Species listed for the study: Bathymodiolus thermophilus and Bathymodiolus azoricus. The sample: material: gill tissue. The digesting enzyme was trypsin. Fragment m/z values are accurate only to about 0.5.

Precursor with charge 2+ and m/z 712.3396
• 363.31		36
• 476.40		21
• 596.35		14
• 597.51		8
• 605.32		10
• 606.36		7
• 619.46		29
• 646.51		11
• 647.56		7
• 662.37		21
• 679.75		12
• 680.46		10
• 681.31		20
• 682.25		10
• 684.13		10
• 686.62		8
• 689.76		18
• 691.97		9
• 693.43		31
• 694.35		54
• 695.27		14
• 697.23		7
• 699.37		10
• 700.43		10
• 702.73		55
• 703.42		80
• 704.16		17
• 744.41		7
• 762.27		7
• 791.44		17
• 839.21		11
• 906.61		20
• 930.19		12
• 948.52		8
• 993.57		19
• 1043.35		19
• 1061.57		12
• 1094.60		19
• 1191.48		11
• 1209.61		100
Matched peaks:
y3 +TSR	363.31
y4 +I	476.40
y5 +W	662.37
y6 +E	791.44
y7 +D	906.61
y8 +S	993.57
y9 +T	1094.60
y10 +D	1209.61
b7	762.27
b8 +W	948.52
b9 +I	1061.57
y10-H2O(2+)	596.35
b7-H2O	744.41
y10(2+) or a6	605.32
p-H2O(2+)	703.42
Sequence: TIDTSDEWITSR [0.99]
Modified residues: none
Molecular formula: C60H94N16O24
Monoisotopic mass: 1422.6627 Da
Backbone bonds with an ion: 8 of 11
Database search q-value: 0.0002
Measured neutral mass: 1422.665 Da